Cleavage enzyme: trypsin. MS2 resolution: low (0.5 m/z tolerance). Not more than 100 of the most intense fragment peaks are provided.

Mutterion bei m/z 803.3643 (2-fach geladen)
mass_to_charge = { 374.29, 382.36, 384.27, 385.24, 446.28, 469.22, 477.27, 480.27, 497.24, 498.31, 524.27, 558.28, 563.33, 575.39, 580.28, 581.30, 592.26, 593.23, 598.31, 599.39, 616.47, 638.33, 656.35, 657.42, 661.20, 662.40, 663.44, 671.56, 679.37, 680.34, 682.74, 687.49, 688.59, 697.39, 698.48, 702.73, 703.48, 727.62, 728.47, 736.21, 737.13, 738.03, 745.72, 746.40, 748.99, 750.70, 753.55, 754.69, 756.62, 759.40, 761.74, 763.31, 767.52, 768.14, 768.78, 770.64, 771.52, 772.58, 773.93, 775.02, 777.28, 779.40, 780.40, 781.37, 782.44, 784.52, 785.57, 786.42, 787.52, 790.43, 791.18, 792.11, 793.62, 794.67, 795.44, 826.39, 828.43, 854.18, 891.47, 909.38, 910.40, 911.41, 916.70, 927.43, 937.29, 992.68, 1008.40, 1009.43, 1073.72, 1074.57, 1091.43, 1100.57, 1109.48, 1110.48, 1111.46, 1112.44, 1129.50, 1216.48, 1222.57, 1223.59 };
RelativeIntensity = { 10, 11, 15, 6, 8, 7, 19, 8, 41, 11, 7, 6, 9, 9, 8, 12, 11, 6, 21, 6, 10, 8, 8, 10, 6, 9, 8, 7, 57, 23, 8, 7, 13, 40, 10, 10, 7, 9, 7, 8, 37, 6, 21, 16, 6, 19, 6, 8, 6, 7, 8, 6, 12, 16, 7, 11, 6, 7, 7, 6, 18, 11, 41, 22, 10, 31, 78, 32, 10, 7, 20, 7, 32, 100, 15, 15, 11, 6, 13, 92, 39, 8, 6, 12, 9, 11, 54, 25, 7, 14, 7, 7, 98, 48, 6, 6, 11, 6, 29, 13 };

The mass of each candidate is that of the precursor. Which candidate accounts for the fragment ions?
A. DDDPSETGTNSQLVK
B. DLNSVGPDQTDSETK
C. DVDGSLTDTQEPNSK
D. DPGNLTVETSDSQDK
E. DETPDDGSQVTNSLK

It is D, DPGNLTVETSDSQDK. For the b and y ions, the match counts are 2 for A, 2 for B, 4 for C, 17 for D and 4 for E.

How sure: 99%
Peaks accounted for:
m/z 384.27: b4+
m/z 385.24: b4+ M+1
m/z 469.22: a5+
m/z 477.27: y4+
m/z 480.27: b5-NH3+
m/z 497.24: b5+
m/z 498.31: b5+ M+1
m/z 580.28: b6-H2O+
m/z 581.30: b6-NH3+
m/z 592.26: y5+
m/z 598.31: b6+
m/z 599.39: b6+ M+1
m/z 661.20: y6-H2O+
m/z 679.37: y6+
m/z 697.39: b7+
m/z 698.48: b7+ M+1
m/z 763.31: y7-NH3+
m/z 780.40: y7+
m/z 781.37: y7+ M+1
m/z 794.67: precursor-H2O++
m/z 826.39: b8+
m/z 909.38: y8+
m/z 910.40: y8+ M+1
m/z 927.43: b9+
m/z 1008.40: y9+
m/z 1009.43: y9+ M+1
m/z 1091.43: y10-H2O+
m/z 1109.48: y10+
m/z 1110.48: y10+ M+1
m/z 1129.50: b11+
m/z 1216.48: b12+
m/z 1222.57: y11+
m/z 1223.59: y11+ M+1